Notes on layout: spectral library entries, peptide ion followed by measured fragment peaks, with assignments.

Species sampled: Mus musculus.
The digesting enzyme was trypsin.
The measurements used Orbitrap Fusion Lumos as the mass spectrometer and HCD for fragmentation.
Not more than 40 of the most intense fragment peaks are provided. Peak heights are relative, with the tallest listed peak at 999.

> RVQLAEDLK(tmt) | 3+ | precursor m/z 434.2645
157.13 / 36
175.12 / 37
178.20 / 38
178.21 / 45
192.62 / 27 b3++
201.09 / 36 int AE
201.12 / 87
211.16 / 71
227.07 / 45
228.18 / 27 a2
230.17 / 179 whole tag
239.15 / 45 b2-NH3
256.18 / 92 b2
273.20 / 58
319.17 / 38
331.25 / 30
356.24 / 97 a3
367.21 / 79 b3-NH3
376.28 / 999 y1
384.24 / 551 b3
452.30 / 85
456.26 / 38
469.32 / 565 a4
480.29 / 51 b4-NH3
489.36 / 343 y2
497.32 / 457 b4
523.34 / 34
540.36 / 266 a5
551.33 / 39 b5-NH3
568.36 / 226 b5
604.39 / 218 y3
652.38 / 32
669.40 / 113 a6
683.40 / 46
697.40 / 103 b6
715.42 / 82 y4-H2O
733.43 / 104 y4
740.44 / 105
795.40 / 49 b7-NH3
812.43 / 270 b7
Estimated confidence: secure

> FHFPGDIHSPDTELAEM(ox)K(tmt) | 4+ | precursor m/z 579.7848
120.08 / 64 imm F
166.06 / 78
167.08 / 50
178.20 / 52
178.20 / 152
195.08 / 96
212.12 / 70
230.16 / 137
230.17 / 131 whole tag
257.14 / 196 a2
268.11 / 214
285.13 / 999 b2
285.68 / 92
376.28 / 612 y1
432.20 / 505 b3
459.31 / 331 y2-CH4SO
520.25 / 85 int PGDIH
523.31 / 266 y2
570.35 / 137
583.98 / 58
588.36 / 294 y3-CH4SO
589.27 / 75
607.28 / 131 int PGDIHS
634.34 / 63 y3-H2O
652.35 / 171 y3
659.39 / 162 y4-CH4SO
701.30 / 50 b6
723.39 / 62 y4
731.82 / 56 b13-H2O++
754.35 / 80
814.39 / 56 b7
819.36 / 49
902.40 / 58
951.45 / 57 b8
1031.44 / 112
1038.48 / 64 b9
1049.46 / 244
1162.54 / 84
1178.51 / 63
1196.52 / 117
Estimated confidence: secure